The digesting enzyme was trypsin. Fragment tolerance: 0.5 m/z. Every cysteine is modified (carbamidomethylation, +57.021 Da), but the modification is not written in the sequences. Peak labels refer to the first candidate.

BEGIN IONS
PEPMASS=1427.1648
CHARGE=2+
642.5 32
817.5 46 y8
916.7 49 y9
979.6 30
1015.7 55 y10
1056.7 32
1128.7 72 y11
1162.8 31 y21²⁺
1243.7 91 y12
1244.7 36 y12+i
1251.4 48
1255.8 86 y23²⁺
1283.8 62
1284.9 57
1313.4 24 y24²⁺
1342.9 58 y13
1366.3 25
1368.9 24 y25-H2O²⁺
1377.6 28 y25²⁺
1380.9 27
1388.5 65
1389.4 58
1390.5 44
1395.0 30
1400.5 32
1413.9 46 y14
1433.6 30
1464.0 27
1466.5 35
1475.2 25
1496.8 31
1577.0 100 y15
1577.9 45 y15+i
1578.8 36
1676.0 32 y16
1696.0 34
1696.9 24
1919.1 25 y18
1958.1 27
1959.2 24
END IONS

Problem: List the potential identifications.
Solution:
- VEDGEFEENEVYAVDIVVSSGEGKPR (99%)

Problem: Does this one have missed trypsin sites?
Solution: Zero.

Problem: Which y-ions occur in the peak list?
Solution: y8, y9, y10, y11, y12, y13, y14, y15, y16, y18, y21, y23, y24 and y25.

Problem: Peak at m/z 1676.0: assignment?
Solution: m/z 1676.0: y16, the last 16 residues (VYAVDIVVSSGEGKPR), charge 1+.